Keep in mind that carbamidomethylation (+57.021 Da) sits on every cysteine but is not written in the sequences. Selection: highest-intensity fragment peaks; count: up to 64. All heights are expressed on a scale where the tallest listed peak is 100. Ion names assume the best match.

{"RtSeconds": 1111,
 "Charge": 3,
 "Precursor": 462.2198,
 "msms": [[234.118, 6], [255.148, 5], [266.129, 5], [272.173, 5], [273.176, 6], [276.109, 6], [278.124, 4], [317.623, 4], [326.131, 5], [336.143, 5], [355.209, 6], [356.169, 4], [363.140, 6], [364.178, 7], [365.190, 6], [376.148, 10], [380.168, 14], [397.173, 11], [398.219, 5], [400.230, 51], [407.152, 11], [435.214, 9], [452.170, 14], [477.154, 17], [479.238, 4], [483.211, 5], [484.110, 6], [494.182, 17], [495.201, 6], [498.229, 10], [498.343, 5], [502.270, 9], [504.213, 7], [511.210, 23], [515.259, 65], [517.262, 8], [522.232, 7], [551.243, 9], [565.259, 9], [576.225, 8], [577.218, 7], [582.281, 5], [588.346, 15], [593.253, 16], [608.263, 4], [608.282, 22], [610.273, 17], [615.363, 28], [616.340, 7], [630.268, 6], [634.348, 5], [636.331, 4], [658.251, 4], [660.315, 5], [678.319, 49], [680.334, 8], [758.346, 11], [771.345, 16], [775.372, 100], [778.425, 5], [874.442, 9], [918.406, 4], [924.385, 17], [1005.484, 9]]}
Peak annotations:
| m/z | ion |
|---|---|
| 272.173 | y2 |
| 400.230 | y3 |
| 515.259 | y4 |
| 678.319 | y5 |
| 775.372 | y6 |
| 874.442 | y7 |
| 1005.484 | y8 |
| 380.168 | b4 |
| 511.210 | b5 |
| 610.273 | b6 |
| 255.148 | y2-NH3 |
| 498.229 | y4-NH3 |
| 660.315 | y5-H2O |
| 758.346 | y6-NH3 |
| 363.140 | b4-NH3 |
| 494.182 | b5-NH3 |
| 593.253 | b6-NH3 |
| 483.211 | a5 |
| 582.281 | a6 |
| 376.148 | int PYD |
Interpretation: NAGHMVPYDQPR, high, 99%
PTMs: none
Elemental formula: C59H89N19O18S
Calculated mass: 1383.6354 Da
Mass error: +1.6 ppm
Share of listed intensity explained: 55%
Bond coverage: 7 of 11
Measured neutral mass: 1383.638 Da
Order not shown by the fragments: N1-H4, P11-R12

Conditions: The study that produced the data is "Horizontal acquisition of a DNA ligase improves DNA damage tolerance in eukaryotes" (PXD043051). Sample: Adineta vaga. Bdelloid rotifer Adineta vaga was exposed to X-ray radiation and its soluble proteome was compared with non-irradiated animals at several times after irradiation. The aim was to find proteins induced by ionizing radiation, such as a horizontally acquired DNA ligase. Experimental condition: material: whole animal soluble protein extract. Proteins were proteolysed with trypsin. Instrument for these spectra: timsTOF Pro.